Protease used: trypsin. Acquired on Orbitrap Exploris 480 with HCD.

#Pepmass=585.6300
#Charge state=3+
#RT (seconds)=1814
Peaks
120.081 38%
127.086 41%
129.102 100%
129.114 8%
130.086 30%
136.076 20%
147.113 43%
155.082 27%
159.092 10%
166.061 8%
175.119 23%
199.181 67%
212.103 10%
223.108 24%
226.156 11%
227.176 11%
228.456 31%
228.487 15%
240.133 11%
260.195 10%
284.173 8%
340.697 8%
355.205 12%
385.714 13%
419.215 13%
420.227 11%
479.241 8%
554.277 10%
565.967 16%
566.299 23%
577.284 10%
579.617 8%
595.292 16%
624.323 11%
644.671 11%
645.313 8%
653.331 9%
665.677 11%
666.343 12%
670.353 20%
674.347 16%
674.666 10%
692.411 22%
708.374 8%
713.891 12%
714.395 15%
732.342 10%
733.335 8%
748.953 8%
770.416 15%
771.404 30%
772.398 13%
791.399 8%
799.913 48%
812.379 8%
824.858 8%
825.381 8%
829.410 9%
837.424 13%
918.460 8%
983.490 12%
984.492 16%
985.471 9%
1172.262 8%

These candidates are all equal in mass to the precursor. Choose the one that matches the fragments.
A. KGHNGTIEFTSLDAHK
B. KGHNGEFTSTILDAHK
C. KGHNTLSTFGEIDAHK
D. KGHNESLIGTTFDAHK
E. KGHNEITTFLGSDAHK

Candidate A: KGHNGTIEFTSLDAHK. Matched fragment ions of the b and y series: 11 for A, 3 for B, 4 for C, 3 for D and 3 for E.

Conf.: near certain
Ions assigned:
ion	m/z
y1+	147.113
y2+	284.173
y3+	355.205
y6+	670.353
y7+	771.404
y8+	918.460
b6+	595.292
b7+	708.374
b8+	837.424
b8++	419.215
b9+	984.492
y1-H2O+	129.102
y1-NH3+	130.086
y5-NH3+	566.299
y6-NH3+	653.331
b6-H2O+	577.284
imm(F)	120.081
Likely interfering peptide: GPGDSTRPSKPGPVSWK, charge 3, m/z 584.97; its peaks: b2+ 155.082, b3+ 212.103, y3+ 420.227, y7+ 770.416, b10+ 983.490